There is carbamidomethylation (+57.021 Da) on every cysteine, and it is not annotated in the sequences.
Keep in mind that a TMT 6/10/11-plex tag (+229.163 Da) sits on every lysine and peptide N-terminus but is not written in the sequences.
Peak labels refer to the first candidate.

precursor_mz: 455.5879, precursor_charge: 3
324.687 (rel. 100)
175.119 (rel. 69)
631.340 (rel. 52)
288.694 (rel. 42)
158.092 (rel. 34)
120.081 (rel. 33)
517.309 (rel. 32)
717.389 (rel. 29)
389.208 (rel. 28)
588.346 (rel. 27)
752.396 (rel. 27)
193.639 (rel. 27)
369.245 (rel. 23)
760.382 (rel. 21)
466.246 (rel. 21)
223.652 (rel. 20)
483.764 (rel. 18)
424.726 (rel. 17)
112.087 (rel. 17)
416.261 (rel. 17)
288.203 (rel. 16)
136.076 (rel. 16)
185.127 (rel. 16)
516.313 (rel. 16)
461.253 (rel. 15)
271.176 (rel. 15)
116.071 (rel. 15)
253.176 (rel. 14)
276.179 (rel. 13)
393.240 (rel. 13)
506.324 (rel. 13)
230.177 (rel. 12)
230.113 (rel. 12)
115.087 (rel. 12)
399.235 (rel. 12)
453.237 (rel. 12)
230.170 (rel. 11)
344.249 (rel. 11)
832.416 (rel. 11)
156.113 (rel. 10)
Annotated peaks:
* 175.12 = y1
* 288.20 = y2
* 416.26 = y3
* 517.31 = y4
* 588.35 = y5
* 717.39 = y6
* 832.42 = y7
* 193.64 = b1++
* 324.69 = b3++
* 389.21 = b4++
* 424.73 = b5++
* 158.09 = y1-NH3
* 271.18 = y2-NH3
* 399.24 = y3-NH3
* 516.31 = b2-NH3
* 631.34 = b3-NH3
* 760.38 = b4-NH3
* 466.25 = b6-H2O++
* 230.11 = internal TQ
* 112.09 = imm(R-NH3)
* 120.08 = imm(F)
* 230.17 = tag ion
Candidate: RFDEATQLR
Estimated confidence: secure
Alternatives: none
Formula: C56[13C]4H98N17[15N]O18; Calculated mass: 1363.7411 Da; Precursor mass error: +0.6 ppm; Matched intensity: 67%; Bonds covered: 8 of 8; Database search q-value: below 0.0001; Taxon: Homo sapiens; Measured neutral mass: 1363.742 Da

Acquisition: The material is from Homo sapiens. The proteins had been digested by trypsin. The fragmentation method was HCD, and the measurements were made on Q Exactive HF.